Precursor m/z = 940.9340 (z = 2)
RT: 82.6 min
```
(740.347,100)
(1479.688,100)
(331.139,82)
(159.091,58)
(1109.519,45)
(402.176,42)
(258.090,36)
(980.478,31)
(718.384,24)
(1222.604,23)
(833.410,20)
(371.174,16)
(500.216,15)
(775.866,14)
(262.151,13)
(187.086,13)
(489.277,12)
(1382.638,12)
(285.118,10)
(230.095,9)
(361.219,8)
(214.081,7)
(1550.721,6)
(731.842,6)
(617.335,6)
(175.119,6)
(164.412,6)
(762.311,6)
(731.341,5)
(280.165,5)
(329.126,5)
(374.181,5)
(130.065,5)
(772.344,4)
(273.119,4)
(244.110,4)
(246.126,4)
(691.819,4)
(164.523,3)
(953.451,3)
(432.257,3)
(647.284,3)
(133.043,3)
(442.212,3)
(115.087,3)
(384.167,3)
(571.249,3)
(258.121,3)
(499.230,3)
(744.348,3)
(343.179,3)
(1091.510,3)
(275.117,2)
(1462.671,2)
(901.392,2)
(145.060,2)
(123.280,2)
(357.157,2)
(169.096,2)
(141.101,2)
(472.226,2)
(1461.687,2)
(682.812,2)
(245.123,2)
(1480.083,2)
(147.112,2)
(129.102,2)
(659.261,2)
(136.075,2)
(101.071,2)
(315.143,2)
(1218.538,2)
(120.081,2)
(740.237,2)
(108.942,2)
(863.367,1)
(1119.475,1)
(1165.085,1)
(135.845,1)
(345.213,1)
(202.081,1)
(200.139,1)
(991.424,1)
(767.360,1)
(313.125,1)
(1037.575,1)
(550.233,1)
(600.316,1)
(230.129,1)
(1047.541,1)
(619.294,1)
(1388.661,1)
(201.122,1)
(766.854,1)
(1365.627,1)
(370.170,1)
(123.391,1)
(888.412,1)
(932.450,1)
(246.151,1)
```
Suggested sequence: SGWAPC[+57.0215]IEFDTQGAVSR
How sure: 0.99
Other possibilities: -
Modifications: carbamidomethylation on C6
Elemental formula: C81H121N23O27S
Theoretical neutral mass: 1879.8523 Da
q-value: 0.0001
Protein: Ribulose bisphosphate carboxylase small subunit, chloroplastic (RBCS, A0A176WD83)
Residues: 95-111
Taxon: Marchantia polymorpha
Precursor neutral mass: 1879.853 Da
Order not shown by the fragments: S1-G2
Fragment matches:
y13(2+) 740.347
y13 1479.688
b3 331.139
immonium W 159.091
y10 1109.519
b4 402.176
int(PC[+57.0215]) 258.090
y9 980.478
y7 718.384
y11 1222.604
y8 833.410
int(PC[+57.0215]I) 371.174
int(PC[+57.0215]IE) 500.216
y14(2+) 775.866
y2 262.151
y5 489.277
y12 1382.638
int(PC[+57.0215]-28) 230.095
y3 361.219
y14 1550.721
y13-18(2+)+i 731.842
y6 617.335
y1 175.119
int(PC[+57.0215]IEFD) 762.311
y13-18(2+) 731.341
int(APC[+57.0215]) 329.126
a4 374.181
b7 772.344
y12(2+) 691.819
y4 432.257
int(PC[+57.0215]IEF) 647.284
immonium C(cam) 133.043
int(APC[+57.0215]I) 442.212
b4-18 384.167
int(WA) 258.121
b5 499.230
a7 744.348
y10-18 1091.510
y13-17 1462.671
b8 901.392
b2 145.060
int(AP) 169.096
int(AP-28) 141.101
y13-18 1461.687
y12-18(2+) 682.812
y2-17 245.123
b6 659.261
immonium Q 101.071
int(GWA) 315.143
immonium F 120.081
y14-18(2+)+i 767.360
b3-18 313.125
int(C[+57.0215]IEF) 550.233
int(WA-28) 230.129
y14-18(2+) 766.854
y16-18(2+) 888.412

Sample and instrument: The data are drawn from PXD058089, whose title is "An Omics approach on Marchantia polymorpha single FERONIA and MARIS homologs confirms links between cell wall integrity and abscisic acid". The sample was prepared from Marchantia polymorpha. The enzyme used for digestion was trypsin. Mass spectrometer: Q Exactive Plus. Fragmentation method: HCD.